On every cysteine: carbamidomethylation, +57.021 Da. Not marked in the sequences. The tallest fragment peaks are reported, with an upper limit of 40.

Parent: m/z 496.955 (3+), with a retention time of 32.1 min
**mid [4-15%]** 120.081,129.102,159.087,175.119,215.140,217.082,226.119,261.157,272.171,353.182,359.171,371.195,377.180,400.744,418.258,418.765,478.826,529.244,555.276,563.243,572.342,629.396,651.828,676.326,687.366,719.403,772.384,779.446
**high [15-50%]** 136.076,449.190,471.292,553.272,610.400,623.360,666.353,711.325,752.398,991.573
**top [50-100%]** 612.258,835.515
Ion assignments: 175.119 (y1 +R); 272.171 (y2 +P); 610.400 (y5 +LPK); 835.515 (y7 +PQ); 418.258 (y7^2+); 555.276 (b5); 353.182 (int. EQL-H2O); 371.195 (int. EQL)
Shortlist:
* SPEQLVPQLPKPR: good
Modified residues: none
Molecular formula: C67H113N19O19
Bond coverage: 5 of 12
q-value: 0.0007
Precursor neutral mass: 1487.843 Da

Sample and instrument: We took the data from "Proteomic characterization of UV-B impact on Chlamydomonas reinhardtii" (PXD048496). Species of origin: Chlamydomonas reinhardtii. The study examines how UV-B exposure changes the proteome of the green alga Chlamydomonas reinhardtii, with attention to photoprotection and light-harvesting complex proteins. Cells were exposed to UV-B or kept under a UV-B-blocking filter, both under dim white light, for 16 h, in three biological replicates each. Experimental condition: material: cells, membrane-enriched pellet; treatment: control (UV-B blocked); time: 16 h; medium: High Salt Medium. The peptides result from digestion with trypsin. Source instrument: Q Exactive HF.